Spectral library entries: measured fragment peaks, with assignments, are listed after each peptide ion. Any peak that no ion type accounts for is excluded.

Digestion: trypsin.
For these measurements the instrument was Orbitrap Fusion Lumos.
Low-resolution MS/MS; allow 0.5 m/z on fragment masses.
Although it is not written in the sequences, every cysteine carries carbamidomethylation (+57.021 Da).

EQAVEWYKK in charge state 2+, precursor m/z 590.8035
102.1 121 = a1
129.2 999 = y1-H2O
136.1 127 = imm. Y
147.1 555 = y1
159.1 116 = imm. W
240.0 782 = b2-H2O
257.2 163 = y2-H2O
258.1 214 = b2
275.3 372 = y2
311.2 564 = b3-H2O
410.1 167 = b4-H2O
438.4 430 = y3
462.4 101 = y7^2+
539.2 79 = b5-H2O
581.7 372 = precursor-H2O^2+
624.3 488 = y4
725.3 70 = b6-H2O
735.4 207 = y5-H2O
753.4 659 = y5
852.4 531 = y6
923.5 482 = y7
Probability: 99%

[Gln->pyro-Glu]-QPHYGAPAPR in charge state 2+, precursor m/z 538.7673
110.1 223 = imm. H
112.0 20 = b1
175.2 54 = y1
181.0 112 = a2
191.1 169 = b2-H2O
209.2 76 = b2
255.1 164 = y2-NH3
272.3 77 = y2
318.2 78 = a3
343.1 29 = y3
346.2 520 = b3
423.1 67 = y4-NH3
434.7 362 = y8^2+
440.2 465 = y4
481.2 355 = a4
509.2 199 = b4
511.3 138 = y5
529.9 94 = precursor-H2O^2+
566.3 270 = b5
567.1 22 = b5 M+1
568.3 999 = y6
569.1 46 = y6 M+1
637.3 219 = b6
731.4 638 = y7
734.4 15 = b7
805.3 72 = b8
868.4 187 = y8
Probability: 99%

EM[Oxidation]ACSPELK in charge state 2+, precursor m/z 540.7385
129.0 36 = y1-H2O
130.1 43 = y1-NH3
147.0 70 = y1
249.2 817 = a2
277.1 228 = b2
348.2 291 = b3
531.8 675 = precursor-H2O^2+
573.2 92 = y5
715.3 36 = y6-H2O
733.4 212 = y6
793.4 36 = a7
804.3 999 = y7
805.4 44 = y7 M+1
Probability: 85%